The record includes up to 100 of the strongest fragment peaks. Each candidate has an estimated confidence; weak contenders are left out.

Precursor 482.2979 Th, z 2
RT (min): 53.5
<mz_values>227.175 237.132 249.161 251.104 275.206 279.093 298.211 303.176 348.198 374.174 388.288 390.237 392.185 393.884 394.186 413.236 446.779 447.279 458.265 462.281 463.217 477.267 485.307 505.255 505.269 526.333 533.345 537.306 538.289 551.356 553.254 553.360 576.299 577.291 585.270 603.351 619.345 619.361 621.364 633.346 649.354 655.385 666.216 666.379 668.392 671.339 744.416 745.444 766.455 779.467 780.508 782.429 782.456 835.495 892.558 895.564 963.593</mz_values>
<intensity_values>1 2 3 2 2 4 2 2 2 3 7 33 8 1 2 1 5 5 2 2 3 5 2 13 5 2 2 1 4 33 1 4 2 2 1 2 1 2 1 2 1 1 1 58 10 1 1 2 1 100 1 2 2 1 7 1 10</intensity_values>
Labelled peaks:
- y2 +KK, 275.206
- y3 +L, 388.288
- y4 +Y, 551.356
- y5 +D, 666.379
- y6 +L, 779.467
- y6++, 390.237
- y7 +L, 892.558
- y7++, 446.779
- b3 +ALL, 298.211
- b4 +D, 413.236
- b5 +Y, 576.299
- y4-H2O, 533.345
- y5-NH3, 649.354
- internal LL, 227.175
- y7++ isotope, 447.279
Shortlist: {"ALLDYLKK": 0.99}
Elemental formula: C46H78N10O12
Cleavages seen: 6 of 7
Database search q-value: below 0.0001
Protein match: Small ribosomal subunit protein uS15 (rpsO, A5FJZ2)
Protein's organism: Flavobacterium johnsoniae
Measured neutral mass: 962.581 Da

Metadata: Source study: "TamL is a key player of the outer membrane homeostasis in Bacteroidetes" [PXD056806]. In terms of species, the sample is from Flavobacterium johnsoniae. Digestion enzyme: trypsin. Run on timsTOF Pro.